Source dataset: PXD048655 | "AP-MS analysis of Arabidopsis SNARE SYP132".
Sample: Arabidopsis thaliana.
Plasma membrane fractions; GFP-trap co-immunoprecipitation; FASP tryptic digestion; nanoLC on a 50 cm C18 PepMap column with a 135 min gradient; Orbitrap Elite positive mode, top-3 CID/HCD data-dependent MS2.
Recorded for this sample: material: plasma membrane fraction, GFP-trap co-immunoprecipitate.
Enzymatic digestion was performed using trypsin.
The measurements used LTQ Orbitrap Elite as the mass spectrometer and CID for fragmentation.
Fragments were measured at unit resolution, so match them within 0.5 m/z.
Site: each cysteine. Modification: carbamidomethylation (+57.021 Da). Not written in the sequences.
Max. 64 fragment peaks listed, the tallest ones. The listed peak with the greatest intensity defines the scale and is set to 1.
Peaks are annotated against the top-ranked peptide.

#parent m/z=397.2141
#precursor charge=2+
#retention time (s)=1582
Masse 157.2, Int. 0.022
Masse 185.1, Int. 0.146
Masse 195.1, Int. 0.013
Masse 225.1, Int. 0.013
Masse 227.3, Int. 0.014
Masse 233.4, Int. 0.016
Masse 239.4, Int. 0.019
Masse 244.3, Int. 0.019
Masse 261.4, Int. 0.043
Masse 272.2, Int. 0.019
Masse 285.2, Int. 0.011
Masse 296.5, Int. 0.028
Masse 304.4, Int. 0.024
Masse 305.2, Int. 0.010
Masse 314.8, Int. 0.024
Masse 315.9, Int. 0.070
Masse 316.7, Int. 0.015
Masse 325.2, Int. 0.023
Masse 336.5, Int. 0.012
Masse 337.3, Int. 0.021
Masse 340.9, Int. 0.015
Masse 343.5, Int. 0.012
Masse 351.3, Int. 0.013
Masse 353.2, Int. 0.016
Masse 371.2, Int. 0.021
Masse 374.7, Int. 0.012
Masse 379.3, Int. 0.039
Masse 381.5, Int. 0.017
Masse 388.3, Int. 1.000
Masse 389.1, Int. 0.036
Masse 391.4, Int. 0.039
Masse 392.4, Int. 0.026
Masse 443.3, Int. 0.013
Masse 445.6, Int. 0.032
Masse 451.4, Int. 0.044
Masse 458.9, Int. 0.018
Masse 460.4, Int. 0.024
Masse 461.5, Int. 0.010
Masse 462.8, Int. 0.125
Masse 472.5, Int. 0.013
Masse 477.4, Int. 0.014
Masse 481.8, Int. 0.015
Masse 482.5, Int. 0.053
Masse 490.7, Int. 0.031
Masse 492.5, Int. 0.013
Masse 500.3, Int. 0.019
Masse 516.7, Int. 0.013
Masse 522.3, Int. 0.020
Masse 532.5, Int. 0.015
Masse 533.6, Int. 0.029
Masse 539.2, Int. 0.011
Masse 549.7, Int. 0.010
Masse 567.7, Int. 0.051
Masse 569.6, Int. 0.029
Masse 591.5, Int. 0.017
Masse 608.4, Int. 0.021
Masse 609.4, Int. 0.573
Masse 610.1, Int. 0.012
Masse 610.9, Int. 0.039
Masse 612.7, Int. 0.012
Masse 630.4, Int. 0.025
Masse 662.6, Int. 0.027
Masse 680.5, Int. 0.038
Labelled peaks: [(304.4, "y2"), (451.4, "y3"), (522.3, "y4"), (609.4, "y5"), (680.5, "y6"), (185.1, "b2"), (662.6, "y6-H2O"), (388.3, "precursor-H2O++")]
Match: IASAFER
Reliability: highly likely
Chemical formula: C35H56N10O11
Error: +0.8 ppm
Backbone bonds with an ion: 5 of 6
Order taken from the database: E6-R7